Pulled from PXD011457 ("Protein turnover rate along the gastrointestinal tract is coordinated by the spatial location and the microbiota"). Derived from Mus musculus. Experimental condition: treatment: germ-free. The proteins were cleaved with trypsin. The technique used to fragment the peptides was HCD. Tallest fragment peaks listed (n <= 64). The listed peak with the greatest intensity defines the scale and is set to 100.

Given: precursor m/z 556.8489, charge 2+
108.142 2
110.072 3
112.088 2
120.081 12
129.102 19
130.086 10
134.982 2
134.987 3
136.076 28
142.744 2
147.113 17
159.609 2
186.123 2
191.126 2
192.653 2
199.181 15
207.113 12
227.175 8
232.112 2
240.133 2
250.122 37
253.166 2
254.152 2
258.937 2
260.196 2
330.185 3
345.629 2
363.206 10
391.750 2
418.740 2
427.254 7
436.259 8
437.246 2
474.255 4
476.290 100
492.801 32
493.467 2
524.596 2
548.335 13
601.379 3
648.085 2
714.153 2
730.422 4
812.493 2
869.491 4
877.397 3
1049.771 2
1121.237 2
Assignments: y1 (147.113), y2 (260.196), y5 (601.379), y6 (730.422), b2 (227.175), b7 2+ (427.254), y1-H2O (129.102), y1-NH3 (130.086), y7-NH3 (869.491), b7-NH3 2+ (418.740), a2 (199.181), p-NH3 2+ (548.335), imm(R-NH3) (112.088)
Top candidate: LLREANRLK (prob. 0.98)
Mods: none | Elemental formula: C48H89N17O13 | Precursor error: +0.6 ppm | Explained intensity: 26% | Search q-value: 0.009 | From protein: Hypoxia up-regulated protein 1 (Hyou1, Q9JKR6) | Residues: 309-317 | Organism: Mus musculus | Measured neutral mass: 1111.683 Da